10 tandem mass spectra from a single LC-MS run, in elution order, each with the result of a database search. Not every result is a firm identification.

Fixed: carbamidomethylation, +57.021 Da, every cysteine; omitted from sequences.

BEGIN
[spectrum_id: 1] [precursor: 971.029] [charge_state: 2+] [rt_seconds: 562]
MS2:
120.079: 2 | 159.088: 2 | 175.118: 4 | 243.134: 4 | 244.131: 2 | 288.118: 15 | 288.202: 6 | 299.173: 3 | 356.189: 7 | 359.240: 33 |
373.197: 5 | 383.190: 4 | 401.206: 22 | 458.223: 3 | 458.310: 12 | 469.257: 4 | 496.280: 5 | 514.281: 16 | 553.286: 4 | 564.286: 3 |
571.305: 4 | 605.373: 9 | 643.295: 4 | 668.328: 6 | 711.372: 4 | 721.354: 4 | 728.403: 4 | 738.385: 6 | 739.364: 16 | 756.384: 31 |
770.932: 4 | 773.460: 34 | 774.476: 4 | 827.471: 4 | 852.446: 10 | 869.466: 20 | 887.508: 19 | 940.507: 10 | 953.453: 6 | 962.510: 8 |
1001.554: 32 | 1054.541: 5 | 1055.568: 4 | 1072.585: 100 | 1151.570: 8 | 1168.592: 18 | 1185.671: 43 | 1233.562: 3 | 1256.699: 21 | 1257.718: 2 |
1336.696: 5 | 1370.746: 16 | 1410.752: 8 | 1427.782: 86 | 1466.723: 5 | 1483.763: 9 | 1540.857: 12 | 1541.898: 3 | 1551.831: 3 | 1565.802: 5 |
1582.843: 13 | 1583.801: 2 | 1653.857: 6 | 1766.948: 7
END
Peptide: SAELIGNAIANNPAFVALR
ID confidence: 99%
Fragment ions: 120.08 [F immonium] | 175.12 [y1] | 243.13 [internal EL] | 288.12 [b3] | 288.20 [y2] | 299.17 [internal NAI] | 356.19 [internal IGNA] | 359.24 [y3] | 383.19 [b4-H2O] | 401.21 [b4] | 458.31 [y4] | 496.28 [b5-H2O] | 514.28 [b5] | 571.31 [b6] | 605.37 [y5] | 668.33 [b7-NH3] | 738.39 [b8-H2O] | 739.36 [b8-NH3] | 756.38 [b8] | 770.93 [y15²⁺] | 773.46 [y7] | 827.47 [y16²⁺] | 852.45 [b9-NH3] | 869.47 [b9] | 887.51 [y8] | 940.51 [b10] | 962.51 [parent-NH3²⁺] | 1001.55 [y9] | 1054.54 [b11] | 1055.57 [y10-NH3] | 1072.59 [y10] | 1151.57 [b12-NH3] | 1168.59 [b12] | 1185.67 [y11] | 1256.70 [y12] | 1336.70 [b14] | 1370.75 [y13] | 1410.75 [y14-NH3] | 1427.78 [y14] | 1466.72 [b15-NH3] | 1483.76 [b15] | 1540.86 [y15] | 1565.80 [b16-NH3] | 1582.84 [b16] | 1653.86 [b17] | 1766.95 [b18]

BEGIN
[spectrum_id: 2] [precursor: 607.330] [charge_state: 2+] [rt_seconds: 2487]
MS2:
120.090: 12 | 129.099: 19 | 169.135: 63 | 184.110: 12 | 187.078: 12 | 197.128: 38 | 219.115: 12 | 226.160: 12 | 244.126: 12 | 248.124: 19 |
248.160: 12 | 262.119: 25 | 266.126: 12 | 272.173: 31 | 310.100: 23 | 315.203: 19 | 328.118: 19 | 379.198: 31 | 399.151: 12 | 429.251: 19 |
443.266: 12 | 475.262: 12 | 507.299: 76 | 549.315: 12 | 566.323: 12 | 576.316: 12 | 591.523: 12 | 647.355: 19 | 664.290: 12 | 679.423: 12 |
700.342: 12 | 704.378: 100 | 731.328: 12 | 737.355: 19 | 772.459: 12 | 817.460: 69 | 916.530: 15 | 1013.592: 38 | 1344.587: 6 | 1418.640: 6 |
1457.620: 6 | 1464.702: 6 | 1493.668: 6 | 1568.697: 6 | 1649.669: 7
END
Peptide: EAPVIGAFNPAK
ID confidence: 99%
Fragment ions: 169.14 [internal PV-CO] | 197.13 [internal PV] | 219.12 [internal AF] | 262.12 [internal FN] | 315.20 [y3] | 379.20 [b4-H2O] | 429.25 [y4] | 507.30 [y10²⁺] | 576.32 [y5] | 647.36 [y6] | 704.38 [y7] | 817.46 [y8] | 916.53 [y9] | 1013.59 [y10]

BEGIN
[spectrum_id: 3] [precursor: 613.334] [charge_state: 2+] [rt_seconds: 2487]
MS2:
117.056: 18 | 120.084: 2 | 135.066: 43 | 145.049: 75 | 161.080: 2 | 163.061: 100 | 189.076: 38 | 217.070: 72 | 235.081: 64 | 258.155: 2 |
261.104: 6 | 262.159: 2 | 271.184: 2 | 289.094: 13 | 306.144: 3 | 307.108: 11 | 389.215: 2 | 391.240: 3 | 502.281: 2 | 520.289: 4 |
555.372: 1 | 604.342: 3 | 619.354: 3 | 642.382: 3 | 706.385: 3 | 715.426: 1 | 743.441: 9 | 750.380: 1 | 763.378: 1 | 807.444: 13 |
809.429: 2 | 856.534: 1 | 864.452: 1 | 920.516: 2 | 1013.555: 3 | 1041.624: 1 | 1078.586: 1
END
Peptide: FGTITSVVVM[Oxidation]R
ID confidence: 90%
Fragment ions: 258.16 [y2-CH4SO] | 306.14 [b3] | 502.28 [y9-H2O²⁺] | 520.29 [y4] | 619.35 [y5] | 706.39 [b7] | 743.44 [y7-CH4SO] | 807.44 [y7] | 920.52 [y8] | 1078.59 [y10]

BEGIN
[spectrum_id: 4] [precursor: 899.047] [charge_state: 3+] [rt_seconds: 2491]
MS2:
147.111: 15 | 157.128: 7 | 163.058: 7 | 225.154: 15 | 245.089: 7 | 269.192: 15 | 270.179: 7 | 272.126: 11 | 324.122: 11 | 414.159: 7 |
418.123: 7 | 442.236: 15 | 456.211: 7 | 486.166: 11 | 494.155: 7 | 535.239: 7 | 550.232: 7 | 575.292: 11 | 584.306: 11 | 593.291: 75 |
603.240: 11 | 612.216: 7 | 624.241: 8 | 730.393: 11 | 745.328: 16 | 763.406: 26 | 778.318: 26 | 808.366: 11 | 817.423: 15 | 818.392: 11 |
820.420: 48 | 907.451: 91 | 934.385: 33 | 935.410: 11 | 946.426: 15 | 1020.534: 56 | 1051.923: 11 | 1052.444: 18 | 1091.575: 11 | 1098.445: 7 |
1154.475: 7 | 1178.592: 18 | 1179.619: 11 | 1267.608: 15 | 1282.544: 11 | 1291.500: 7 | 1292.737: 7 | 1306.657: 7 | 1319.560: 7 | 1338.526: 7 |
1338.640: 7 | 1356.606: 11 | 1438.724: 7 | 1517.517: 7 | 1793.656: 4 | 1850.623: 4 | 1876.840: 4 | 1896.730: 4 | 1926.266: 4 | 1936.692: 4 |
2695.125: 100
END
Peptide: RSGSM[Oxidation]DGASS[Phospho]PSDGESALSGGLPDYAK
ID confidence: 65%
Other possibilities: RSGSM[Oxidation]DGAS[Phospho]SPSDGESALSGGLPDYAK, 15%; RSGSM[Oxidation]DGASSPS[Phospho]DGESALSGGLPDYAK, 10%
Fragment ions for the first candidate: 147.11 [y1] | 535.24 [b5] | 575.29 [y5-H2O] | 593.29 [y5] | 763.41 [y7] | 778.32 [b8] | 820.42 [y8] | 907.45 [y9] | 934.39 [b10-H3PO4] | 1020.53 [y10] | 1051.92 [b22²⁺] | 1091.58 [y11] | 1154.48 [y23²⁺] | 1178.59 [y12] | 1517.52 [b15] | 2695.13 [parent]

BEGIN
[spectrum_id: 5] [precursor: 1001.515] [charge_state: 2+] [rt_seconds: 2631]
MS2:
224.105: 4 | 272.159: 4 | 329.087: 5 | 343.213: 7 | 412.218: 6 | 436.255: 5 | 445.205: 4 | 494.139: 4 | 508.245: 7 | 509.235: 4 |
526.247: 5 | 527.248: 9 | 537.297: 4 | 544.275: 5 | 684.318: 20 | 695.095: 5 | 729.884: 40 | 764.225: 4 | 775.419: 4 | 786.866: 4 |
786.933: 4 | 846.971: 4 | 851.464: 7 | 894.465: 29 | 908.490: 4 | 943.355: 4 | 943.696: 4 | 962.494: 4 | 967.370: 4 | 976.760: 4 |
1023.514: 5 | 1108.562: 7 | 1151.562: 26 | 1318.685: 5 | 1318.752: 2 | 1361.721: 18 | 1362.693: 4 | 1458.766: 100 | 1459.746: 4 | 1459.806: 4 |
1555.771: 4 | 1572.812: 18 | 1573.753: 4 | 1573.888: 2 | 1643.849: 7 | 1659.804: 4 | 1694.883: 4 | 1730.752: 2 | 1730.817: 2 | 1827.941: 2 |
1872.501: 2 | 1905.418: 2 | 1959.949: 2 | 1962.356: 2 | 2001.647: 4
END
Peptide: ASTVANPPLGAEPLPEDAPR
ID confidence: 99%
Fragment ions: 272.16 [internal TVA] | 343.21 [y3] | 412.22 [b5-H2O] | 436.26 [internal PPLGA] | 527.25 [b6-NH3] | 544.28 [b6] | 684.32 [y6] | 729.88 [y14²⁺] | 851.46 [b9] | 894.47 [y8] | 908.49 [b10] | 962.49 [b11-NH3] | 1023.51 [y9] | 1108.56 [b12] | 1151.56 [y11] | 1318.69 [b14] | 1361.72 [y13] | 1458.77 [y14] | 1555.77 [y15-NH3] | 1572.81 [y15] | 1643.85 [y16] | 1659.80 [b17] | 1827.94 [b19]

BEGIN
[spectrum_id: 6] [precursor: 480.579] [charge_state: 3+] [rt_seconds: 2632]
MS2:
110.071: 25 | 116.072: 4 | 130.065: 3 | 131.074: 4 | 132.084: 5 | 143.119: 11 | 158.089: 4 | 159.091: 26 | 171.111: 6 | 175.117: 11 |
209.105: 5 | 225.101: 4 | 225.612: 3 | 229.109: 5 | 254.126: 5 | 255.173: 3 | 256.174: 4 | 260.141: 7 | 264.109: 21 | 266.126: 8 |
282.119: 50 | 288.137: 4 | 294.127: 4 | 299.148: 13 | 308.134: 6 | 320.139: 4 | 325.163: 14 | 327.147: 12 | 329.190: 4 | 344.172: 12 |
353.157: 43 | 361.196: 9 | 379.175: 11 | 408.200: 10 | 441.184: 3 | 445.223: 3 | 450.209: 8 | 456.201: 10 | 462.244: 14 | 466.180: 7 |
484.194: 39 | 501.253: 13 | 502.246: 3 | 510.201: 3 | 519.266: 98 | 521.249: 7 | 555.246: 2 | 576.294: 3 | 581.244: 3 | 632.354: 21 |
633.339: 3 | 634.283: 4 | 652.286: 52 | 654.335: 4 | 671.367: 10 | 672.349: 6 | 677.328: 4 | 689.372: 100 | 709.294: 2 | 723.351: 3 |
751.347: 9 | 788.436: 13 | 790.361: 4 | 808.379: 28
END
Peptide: SGHAMPAVGLGTWR
ID confidence: 99%
Fragment ions: 110.07 [H immonium] | 143.12 [internal AV-CO] | 159.09 [W immonium] | 171.11 [internal AV] | 175.12 [y1] | 209.11 [internal HA] | 254.13 [a3] | 260.14 [y4²⁺] | 264.11 [b3-H2O] | 266.13 [internal GHA] | 282.12 [b3] | 325.16 [a4] | 344.17 [y2-NH3] | 353.16 [b4] | 361.20 [y2] | 445.22 [y3-NH3] | 456.20 [a5] | 462.24 [y3] | 466.18 [b5-H2O] | 484.19 [b5] | 501.25 [y4-H2O] | 502.25 [y4-NH3] | 519.27 [y4] | 581.24 [b6] | 632.35 [y5] | 634.28 [b7-H2O] | 652.29 [b7] | 671.37 [y6-H2O] | 672.35 [y6-NH3] | 689.37 [y6] | 751.35 [b8] | 788.44 [y7] | 790.36 [b9-H2O] | 808.38 [b9]

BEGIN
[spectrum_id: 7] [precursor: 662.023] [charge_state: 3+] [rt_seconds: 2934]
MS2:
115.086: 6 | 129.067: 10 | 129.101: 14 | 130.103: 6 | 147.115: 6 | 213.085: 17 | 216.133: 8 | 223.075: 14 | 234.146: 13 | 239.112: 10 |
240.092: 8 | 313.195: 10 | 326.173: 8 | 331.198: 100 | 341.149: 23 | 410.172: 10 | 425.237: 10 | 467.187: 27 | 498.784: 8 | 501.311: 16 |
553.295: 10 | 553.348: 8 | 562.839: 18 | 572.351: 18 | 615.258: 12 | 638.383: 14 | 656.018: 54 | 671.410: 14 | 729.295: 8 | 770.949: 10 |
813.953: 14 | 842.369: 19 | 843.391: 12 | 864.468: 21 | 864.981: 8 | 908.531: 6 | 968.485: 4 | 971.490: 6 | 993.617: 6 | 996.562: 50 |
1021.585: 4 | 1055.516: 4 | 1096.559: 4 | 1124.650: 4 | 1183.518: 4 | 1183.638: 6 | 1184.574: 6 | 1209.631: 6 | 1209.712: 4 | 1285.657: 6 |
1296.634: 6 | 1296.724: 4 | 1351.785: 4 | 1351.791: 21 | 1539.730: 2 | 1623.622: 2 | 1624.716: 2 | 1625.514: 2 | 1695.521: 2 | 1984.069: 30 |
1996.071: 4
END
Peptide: QQTSGMGGIKPDLVAGIPSK
ID confidence: 99%
Fragment ions: 129.07 [internal AG] | 129.10 [y1-H2O] | 147.12 [y1] | 216.13 [y2-H2O] | 234.15 [y2] | 239.11 [b2-H2O] | 326.17 [internal PDL] | 331.20 [y3] | 341.15 [b3-NH3] | 498.78 [y10²⁺] | 501.31 [y5] | 562.84 [y11²⁺] | 572.35 [y6] | 615.26 [b6-H2O] | 656.02 [parent-H2O³⁺] | 671.41 [y7] | 729.30 [b8-H2O] | 813.95 [y17²⁺] | 842.37 [b9-H2O] | 864.47 [y18²⁺] | 996.56 [y10] | 1124.65 [y11] | 1183.52 [b12-NH3] | 1296.63 [b13-NH3] | 1351.79 [y14] | 1984.07 [parent]

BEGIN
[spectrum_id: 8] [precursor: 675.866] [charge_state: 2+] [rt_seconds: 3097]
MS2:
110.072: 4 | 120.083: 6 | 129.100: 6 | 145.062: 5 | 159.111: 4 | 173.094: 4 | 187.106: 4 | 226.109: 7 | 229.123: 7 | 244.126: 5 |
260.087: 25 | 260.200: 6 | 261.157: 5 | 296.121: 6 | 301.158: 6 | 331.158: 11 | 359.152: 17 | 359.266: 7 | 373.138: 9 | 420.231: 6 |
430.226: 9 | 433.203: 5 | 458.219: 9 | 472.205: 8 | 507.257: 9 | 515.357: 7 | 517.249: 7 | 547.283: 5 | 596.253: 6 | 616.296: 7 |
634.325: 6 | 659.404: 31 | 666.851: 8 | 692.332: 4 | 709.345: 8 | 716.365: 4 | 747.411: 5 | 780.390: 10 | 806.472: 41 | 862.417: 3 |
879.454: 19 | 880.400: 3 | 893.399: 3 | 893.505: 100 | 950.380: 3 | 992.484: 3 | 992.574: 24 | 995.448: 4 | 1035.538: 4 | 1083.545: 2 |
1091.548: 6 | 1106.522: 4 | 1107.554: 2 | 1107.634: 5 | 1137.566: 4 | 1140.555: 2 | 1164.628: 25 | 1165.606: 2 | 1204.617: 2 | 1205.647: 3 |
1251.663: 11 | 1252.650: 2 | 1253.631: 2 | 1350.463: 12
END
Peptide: VSGDVSFGSGVVLK
ID confidence: 99%
Fragment ions: 120.08 [F immonium] | 145.06 [internal SG] | 159.11 [a2] | 187.11 [b2] | 244.13 [b3] | 260.09 [internal SGD] | 260.20 [y2] | 331.16 [a4] | 359.15 [b4] | 359.27 [y3] | 430.23 [a5] | 458.22 [b5] | 515.36 [y5] | 659.40 [y7] | 666.85 [parent-H2O²⁺] | 692.33 [b7] | 806.47 [y8] | 893.40 [b10] | 893.51 [y9] | 992.48 [b11] | 992.57 [y10] | 1091.55 [b12] | 1164.63 [y12] | 1204.62 [b13] | 1251.66 [y13]

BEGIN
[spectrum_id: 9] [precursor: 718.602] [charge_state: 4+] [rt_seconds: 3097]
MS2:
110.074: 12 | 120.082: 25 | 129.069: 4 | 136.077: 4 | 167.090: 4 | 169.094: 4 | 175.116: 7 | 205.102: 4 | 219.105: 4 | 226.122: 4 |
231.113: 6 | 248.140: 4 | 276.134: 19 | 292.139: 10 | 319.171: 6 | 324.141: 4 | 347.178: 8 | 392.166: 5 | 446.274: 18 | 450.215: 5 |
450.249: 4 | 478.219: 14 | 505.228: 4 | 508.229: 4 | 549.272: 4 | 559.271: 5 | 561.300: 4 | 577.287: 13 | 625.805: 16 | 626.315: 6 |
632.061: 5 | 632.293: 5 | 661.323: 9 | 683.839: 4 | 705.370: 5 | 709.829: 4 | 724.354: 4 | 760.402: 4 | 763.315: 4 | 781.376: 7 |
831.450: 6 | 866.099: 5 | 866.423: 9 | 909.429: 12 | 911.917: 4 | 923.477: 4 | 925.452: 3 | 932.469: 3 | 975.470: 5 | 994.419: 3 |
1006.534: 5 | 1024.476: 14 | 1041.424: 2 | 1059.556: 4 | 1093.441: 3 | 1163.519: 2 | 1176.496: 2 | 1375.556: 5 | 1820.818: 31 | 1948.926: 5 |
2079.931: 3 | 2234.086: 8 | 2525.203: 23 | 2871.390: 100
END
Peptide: AGFAPGHWVKPGQGDRWDQGYDVTAR
ID confidence: 99%
Fragment ions: 120.08 [F immonium] | 136.08 [Y immonium] | 175.12 [y1] | 248.14 [a3] | 276.13 [b3] | 292.14 [internal PGH] | 347.18 [b4] | 446.27 [y4] | 478.22 [internal PGHW] | 561.30 [y5] | 577.29 [internal PGHWV] | 683.84 [y11²⁺] | 724.35 [y6] | 781.38 [y7] | 866.10 [y23³⁺] | 909.43 [y8] | 1024.48 [y9] | 1820.82 [y16] | 1948.93 [y17] | 2234.09 [y19] | 2525.20 [b23] | 2871.39 [parent]

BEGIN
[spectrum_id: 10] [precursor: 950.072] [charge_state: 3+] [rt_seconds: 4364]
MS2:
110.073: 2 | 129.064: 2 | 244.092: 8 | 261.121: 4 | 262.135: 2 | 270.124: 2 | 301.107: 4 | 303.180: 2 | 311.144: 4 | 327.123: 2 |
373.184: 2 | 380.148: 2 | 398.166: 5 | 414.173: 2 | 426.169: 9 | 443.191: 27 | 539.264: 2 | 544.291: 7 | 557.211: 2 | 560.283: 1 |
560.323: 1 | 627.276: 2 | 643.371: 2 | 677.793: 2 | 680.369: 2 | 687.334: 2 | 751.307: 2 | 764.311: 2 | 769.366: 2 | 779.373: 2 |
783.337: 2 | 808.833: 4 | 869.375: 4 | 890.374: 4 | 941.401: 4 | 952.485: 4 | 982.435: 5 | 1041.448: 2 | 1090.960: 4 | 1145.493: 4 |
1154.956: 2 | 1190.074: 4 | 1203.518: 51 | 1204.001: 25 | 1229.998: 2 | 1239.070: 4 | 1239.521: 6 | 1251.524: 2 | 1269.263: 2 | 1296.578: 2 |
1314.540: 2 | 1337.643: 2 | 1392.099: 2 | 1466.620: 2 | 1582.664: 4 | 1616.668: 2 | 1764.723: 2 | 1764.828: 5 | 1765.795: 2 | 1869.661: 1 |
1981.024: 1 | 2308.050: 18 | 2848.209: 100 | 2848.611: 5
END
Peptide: AGDQAPESELAYDFGDESVRS[Phospho]PGSAGR
ID confidence: 75%
Other possibilities: AGDQAPESELAYDFGDES[Phospho]VRSPGSAGR, 15%
Fragment ions for the first candidate: 129.06 [b2] | 244.09 [b3] | 303.18 [y3] | 373.18 [y4-NH3] | 426.17 [b5-NH3] | 443.19 [b5] | 544.29 [y6] | 677.79 [y13²⁺] | 808.83 [y15²⁺] | 890.37 [y16²⁺] | 982.44 [y18²⁺] | 1203.52 [y22²⁺] | 1230.00 [b23²⁺] | 1616.67 [y15] | 2308.05 [y22-H3PO4] | 2848.21 [parent]

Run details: The study asks how after-ripening, which reduces grain dormancy, changes phosphosignaling in barley embryos during water imbibition. Freshly harvested and after-ripened half-grains were imbibed for 0, 1, 3 and 10 h, and the phosphoproteomes of the dissected embryos were compared. Experimental condition: organism: Hordeum vulgare; strain: Golden Promise; material: embryo; extract: phosphopeptide enrichment (HAMMOC, titania). Digestion: trypsin. Note that the instrument was TripleTOF 5600.